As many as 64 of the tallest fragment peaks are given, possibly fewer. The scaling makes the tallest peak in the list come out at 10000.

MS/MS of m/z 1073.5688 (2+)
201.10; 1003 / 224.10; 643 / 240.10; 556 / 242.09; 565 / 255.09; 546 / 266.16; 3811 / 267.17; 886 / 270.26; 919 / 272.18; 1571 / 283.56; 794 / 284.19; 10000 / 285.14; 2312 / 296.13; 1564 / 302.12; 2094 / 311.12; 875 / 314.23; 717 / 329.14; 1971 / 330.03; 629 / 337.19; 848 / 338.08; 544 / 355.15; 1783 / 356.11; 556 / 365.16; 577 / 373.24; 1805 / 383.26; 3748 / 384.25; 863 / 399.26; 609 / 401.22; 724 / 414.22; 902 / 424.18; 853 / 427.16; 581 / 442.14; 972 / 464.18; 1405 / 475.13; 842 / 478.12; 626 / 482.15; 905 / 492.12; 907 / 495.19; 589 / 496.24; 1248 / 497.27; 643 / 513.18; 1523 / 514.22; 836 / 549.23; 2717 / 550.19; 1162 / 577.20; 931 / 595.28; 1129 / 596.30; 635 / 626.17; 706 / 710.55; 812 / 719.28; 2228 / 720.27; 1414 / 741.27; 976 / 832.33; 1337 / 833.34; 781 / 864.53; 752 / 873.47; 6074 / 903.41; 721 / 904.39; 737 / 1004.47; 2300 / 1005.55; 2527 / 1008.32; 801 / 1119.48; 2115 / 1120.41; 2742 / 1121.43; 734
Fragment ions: nothing assigned
Peptide: unidentified

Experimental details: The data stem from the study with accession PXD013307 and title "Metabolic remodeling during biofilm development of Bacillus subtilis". Sampled organism(s): Bacillus subtilis subsp. subtilis NCIB 3610 = ATCC 6051 = DSM 10. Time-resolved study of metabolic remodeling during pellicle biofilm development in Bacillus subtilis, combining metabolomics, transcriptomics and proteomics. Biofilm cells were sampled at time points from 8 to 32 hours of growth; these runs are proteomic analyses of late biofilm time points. Sample conditions: strain: NCIB 3610; material: pellicle biofilm cells; time: 28 h. enzyme=trypsin. Which fragmentation method? HCD. Expect fragment mass errors of up to 0.5 m/z.